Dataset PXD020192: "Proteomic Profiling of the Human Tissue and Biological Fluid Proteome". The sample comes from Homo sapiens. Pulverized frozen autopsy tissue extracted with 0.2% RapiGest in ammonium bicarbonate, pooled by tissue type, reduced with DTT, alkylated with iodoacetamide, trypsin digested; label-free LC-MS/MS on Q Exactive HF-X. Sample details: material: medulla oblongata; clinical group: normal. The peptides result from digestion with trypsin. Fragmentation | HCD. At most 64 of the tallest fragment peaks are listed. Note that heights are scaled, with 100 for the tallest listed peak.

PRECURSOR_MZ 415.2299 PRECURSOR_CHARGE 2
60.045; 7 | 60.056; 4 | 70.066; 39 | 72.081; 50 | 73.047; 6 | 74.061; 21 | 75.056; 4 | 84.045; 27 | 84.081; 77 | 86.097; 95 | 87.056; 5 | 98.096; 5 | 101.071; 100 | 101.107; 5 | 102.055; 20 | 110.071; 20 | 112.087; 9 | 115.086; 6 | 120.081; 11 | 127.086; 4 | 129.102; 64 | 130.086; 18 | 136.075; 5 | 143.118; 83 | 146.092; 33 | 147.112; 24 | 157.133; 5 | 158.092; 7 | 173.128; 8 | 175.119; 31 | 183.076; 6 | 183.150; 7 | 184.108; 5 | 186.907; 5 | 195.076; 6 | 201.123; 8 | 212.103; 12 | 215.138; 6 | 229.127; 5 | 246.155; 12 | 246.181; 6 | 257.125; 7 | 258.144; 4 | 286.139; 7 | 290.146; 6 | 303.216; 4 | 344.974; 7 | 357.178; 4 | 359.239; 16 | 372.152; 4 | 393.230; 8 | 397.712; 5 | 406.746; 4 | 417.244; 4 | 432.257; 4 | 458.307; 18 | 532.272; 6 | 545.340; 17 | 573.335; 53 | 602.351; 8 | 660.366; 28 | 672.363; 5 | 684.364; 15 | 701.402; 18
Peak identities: 175.119 = y1, 246.155 = y2, 359.239 = y3, 458.307 = y4, 573.335 = y5, 701.402 = y6, 257.125 = b2, 372.152 = b3, 158.092 = y1-17, 684.364 = y6-17, 101.071 = a1, 229.127 = a2, 72.081 = imm V, 84.045 = imm Q-17, 86.097 = imm L/I, 112.087 = imm R-17
Best hit: [Carbamidomethyl]-AQDVLAR
Confidence: good, 90%
Lower-ranked matches: none in contention
Precursor error: -0.1 ppm; Intensity explained: 41%; Cleavages seen: 6 of 6; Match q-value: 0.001; Species: Homo sapiens; Neutral mass: 828.445 Da; Order not shown by the fragments: none